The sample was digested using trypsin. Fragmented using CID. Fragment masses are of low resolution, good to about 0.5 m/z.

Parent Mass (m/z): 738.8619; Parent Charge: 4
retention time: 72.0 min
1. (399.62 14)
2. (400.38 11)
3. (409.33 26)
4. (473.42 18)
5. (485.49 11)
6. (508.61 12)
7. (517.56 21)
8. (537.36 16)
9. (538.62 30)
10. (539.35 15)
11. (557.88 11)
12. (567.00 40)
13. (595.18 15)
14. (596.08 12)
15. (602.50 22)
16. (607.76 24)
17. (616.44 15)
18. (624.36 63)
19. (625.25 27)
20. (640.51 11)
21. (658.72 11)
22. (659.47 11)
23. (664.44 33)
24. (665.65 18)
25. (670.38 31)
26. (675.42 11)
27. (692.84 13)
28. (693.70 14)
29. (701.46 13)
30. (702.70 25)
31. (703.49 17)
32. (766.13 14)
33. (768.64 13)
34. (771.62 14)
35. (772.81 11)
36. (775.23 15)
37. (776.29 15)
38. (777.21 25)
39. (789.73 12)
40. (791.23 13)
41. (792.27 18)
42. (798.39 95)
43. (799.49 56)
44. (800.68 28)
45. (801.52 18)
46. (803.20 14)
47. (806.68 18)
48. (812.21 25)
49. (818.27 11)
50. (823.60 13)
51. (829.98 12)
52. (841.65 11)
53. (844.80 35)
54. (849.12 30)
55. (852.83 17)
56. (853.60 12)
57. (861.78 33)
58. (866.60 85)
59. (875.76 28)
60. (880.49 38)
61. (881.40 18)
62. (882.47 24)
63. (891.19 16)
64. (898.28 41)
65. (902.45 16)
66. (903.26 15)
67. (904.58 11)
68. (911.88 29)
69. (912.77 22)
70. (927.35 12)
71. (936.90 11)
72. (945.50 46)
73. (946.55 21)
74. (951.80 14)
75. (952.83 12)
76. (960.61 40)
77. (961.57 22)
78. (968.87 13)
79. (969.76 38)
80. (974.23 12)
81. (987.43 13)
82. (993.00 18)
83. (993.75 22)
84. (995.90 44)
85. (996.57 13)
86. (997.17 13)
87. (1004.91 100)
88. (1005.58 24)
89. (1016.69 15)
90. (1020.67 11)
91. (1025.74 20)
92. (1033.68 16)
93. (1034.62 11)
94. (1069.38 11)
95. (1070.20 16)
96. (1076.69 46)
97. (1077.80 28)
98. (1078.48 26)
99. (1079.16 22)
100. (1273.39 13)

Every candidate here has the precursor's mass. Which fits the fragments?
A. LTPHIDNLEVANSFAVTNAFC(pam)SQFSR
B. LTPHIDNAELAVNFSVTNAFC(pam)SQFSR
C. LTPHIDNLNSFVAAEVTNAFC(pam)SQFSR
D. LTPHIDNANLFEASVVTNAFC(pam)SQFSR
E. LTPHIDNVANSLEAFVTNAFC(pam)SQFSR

Answer: A
Number of matched b and y ions: 32 for A, 20 for B, 22 for C, 19 for D and 24 for E.

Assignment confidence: 90%
Assignments: 409.33 is y3 | 537.36 is y4 | 624.36 is y5 | 798.39 is y6 | 945.50 is y7 | 775.23 is y13++ | 960.61 is y17++ | 904.58 is b8 | 1033.68 is b9 | 567.00 is b10++ | 602.50 is b11++ | 812.21 is b15++ | 861.78 is b16++ | 1004.91 is b19++ | 659.47 is b12++ or b6-H2O | 625.25 is y5 M+1 | 799.49 is y6 M+1 | 946.55 is y7 M+1 | 1034.62 is b9 M+1